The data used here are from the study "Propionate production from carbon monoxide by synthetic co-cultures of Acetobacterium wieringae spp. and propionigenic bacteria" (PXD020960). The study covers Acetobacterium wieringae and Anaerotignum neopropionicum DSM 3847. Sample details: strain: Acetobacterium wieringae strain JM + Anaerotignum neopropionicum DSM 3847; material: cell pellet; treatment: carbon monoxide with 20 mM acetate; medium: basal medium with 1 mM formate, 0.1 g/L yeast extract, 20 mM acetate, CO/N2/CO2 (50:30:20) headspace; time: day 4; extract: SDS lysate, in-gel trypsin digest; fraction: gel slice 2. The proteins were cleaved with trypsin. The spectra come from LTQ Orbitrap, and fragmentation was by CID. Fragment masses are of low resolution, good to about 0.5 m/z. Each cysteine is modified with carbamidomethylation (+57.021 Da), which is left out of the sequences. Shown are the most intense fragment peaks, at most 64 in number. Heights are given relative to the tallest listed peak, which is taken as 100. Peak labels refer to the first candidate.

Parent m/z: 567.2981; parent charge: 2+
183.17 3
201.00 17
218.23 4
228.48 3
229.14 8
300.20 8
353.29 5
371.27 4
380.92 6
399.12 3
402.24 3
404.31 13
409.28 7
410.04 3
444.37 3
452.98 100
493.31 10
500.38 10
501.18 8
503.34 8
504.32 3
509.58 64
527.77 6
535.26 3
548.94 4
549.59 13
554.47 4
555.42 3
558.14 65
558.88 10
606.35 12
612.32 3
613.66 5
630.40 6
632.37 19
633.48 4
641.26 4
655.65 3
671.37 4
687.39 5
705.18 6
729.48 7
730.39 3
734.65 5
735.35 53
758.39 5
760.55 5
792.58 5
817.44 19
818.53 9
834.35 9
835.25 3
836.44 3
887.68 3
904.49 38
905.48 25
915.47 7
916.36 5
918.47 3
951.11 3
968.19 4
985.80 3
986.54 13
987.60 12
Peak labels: 218.23 [y2], 493.31 [y4], 606.35 [y5], 735.35 [y6], 834.35 [y7], 905.48 [y8], 452.98 [y8++], 229.14 [b2], 300.20 [b3], 817.44 [y7-NH3], 371.27 [a4], 201.00 [a2 or y2-NH3], 558.14 [precursor-H2O++], 818.53 [y7-NH3 iso1], 835.25 [y7 iso1]
Best hit: LDAVELM[Oxidation]QAK
Reliability: 99%
Chemical formula: C48H84N12O17S; Share of listed intensity explained: 49%; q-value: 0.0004